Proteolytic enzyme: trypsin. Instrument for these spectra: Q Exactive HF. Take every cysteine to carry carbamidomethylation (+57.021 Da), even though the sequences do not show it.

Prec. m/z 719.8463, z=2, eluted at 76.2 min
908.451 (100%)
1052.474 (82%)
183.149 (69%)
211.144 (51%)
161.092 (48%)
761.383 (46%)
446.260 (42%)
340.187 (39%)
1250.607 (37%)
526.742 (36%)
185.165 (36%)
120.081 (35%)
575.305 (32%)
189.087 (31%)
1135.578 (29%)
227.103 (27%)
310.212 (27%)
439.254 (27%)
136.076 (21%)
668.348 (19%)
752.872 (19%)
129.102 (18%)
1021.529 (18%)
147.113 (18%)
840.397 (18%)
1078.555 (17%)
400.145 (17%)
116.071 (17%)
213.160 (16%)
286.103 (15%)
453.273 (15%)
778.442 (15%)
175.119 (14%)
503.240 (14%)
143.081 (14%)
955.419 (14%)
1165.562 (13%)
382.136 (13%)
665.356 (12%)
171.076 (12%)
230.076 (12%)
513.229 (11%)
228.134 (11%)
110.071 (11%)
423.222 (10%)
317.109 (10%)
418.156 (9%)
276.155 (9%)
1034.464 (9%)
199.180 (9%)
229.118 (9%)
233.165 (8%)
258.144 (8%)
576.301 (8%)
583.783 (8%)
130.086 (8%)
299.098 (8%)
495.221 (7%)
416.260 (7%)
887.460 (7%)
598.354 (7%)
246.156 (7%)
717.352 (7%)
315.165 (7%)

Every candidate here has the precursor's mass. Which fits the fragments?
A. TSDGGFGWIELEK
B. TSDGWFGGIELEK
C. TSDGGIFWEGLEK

It is C, TSDGGIFWEGLEK.

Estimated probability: 0.99
Fragment ions:
mz,ion
147.11,y1 +K
276.16,y2 +E
446.26,y4 +GL
575.31,y5 +E
761.38,y6 +W
908.45,y7 +F
1021.53,y8 +I
1078.56,y9 +G
1135.58,y10 +G
1250.61,y11 +D
189.09,b2 +TS
418.16,b5 +DGG
129.10,y1-H2O
130.09,y1-NH3
258.14,y2-H2O
171.08,b2-H2O
286.10,b3-H2O
400.15,b5-H2O
513.23,b6-H2O
161.09,a2
228.13,int GGI
230.08,int DGG
317.11,int SDGG
120.08,F immonium
Further peaks fit a co-eluting peptide: IVPIVEPEILPDGDHDLQR (3+, m/z 719.05): y1 175.12, b2 213.16, b3 310.21, y3 416.26, y5 668.35, y7 840.40, y8 955.42, y9 1052.47, y10 1165.56